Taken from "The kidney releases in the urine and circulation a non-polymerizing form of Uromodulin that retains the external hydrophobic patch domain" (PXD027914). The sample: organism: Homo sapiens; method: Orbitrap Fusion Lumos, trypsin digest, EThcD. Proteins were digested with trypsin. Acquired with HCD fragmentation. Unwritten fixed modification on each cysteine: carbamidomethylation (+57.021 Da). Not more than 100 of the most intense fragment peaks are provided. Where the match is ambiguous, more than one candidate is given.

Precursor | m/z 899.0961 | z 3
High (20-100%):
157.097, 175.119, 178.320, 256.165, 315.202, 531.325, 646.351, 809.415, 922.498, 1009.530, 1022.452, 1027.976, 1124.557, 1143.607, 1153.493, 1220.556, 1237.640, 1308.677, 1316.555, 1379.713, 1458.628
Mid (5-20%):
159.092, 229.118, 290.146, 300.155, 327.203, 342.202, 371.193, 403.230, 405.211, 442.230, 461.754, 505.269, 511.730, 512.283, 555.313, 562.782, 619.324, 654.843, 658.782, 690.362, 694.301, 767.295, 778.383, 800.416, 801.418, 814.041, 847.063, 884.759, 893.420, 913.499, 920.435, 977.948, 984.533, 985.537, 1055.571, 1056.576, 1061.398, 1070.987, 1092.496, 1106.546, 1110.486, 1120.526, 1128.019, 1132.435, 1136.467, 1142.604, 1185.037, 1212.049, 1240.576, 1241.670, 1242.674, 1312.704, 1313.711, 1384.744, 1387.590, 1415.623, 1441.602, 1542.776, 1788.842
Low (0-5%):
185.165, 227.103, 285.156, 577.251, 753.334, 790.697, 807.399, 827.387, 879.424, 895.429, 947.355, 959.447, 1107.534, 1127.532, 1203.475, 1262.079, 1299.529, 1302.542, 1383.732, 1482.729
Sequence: (carb)-LVANAEHEDMYAAIDSLYDKLDR
Certainty: 0.65
Lower-ranked matches: none in contention
Observed mass: 2694.266 Da
Assigned peaks: 157.10: b1+ | 175.12: y1+ | 229.12: internal ID | 256.17: b2+ | 285.16: internal VAN | 290.15: y2+ | 300.16: internal AID | 327.20: b3+ | 371.19: internal AAID | 403.23: y3+ | 405.21: y6++ | 461.75: y7++ | 505.27: y8++ | 511.73: b9++ | 512.28: b5+ | 531.33: y4+ | 562.78: y9++ | 577.25: b10++ | 619.32: y10++ | 646.35: y5+ | 654.84: y11++ | 658.78: b11++ | 690.36: y12++ | 694.30: b12++ | 778.38: b7+ | 809.42: y6+ | 814.04: y21+++ | 847.06: y22+++ | 893.42: prec-NH3+++ | 922.50: y7+ | 959.45: y16++ | 1009.53: y8+ | 1022.45: b9+ | 1027.98: y17++ | 1092.50: y18++ | 1106.55: y9-H2O+ | 1107.53: y9-NH3+ | 1124.56: y9+ | 1128.02: y19++ | 1136.47: b10-NH3+ | 1153.49: b10+ | 1185.04: y20++ | 1212.05: y21-NH3++ | 1220.56: y21++ | 1237.64: y10+ | 1299.53: b11-NH3+ | 1308.68: y11+ | 1316.56: b11+ | 1379.71: y12+ | 1387.59: b12+ | 1441.60: b13-NH3+ | 1458.63: b13+ | 1542.78: y13+ | 1788.84: y15+